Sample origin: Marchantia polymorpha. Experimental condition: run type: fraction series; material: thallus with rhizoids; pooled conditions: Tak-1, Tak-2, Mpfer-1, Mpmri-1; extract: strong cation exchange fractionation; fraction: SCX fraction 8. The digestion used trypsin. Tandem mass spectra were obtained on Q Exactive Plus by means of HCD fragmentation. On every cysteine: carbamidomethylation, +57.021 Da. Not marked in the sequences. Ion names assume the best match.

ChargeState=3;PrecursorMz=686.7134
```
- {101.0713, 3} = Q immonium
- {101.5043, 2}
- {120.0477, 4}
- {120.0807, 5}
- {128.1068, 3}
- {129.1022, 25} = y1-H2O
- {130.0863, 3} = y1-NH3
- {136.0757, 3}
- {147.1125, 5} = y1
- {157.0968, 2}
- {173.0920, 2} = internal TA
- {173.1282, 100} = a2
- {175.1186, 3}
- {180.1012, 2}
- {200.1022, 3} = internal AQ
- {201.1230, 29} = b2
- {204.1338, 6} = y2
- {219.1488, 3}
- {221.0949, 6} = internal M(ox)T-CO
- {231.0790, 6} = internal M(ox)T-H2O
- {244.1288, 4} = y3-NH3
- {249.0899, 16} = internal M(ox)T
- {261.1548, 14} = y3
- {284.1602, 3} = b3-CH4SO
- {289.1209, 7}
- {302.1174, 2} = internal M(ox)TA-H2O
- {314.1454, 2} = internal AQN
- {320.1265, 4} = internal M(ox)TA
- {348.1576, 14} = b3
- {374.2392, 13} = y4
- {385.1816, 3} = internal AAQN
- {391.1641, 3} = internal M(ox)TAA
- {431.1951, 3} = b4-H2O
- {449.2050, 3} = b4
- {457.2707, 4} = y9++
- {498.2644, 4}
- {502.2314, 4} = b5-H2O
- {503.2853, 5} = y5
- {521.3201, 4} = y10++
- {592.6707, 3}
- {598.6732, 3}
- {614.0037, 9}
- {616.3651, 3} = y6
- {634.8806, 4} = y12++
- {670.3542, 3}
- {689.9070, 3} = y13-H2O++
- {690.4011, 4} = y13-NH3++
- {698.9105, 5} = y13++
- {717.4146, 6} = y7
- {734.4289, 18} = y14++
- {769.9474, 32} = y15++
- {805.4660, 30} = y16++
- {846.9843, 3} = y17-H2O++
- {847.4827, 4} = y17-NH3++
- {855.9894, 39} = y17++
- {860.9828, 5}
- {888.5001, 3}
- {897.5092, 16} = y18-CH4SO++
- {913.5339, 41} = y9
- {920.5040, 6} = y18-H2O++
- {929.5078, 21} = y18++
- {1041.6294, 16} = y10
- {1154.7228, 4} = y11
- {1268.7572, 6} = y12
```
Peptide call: SIM(ox)TAAAQNIKPVTLELGGK
Estimated probability: 99%
Modifications: oxidation on M3
Chemical formula: C89H156N24O29S
Calculated mass: 2057.1191 Da
Mass error: -0.3 ppm
Share of listed intensity explained: 90%
Bonds covered: 17 of 19
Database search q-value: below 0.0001
Taxon: Marchantia polymorpha
Observed mass: 2057.118 Da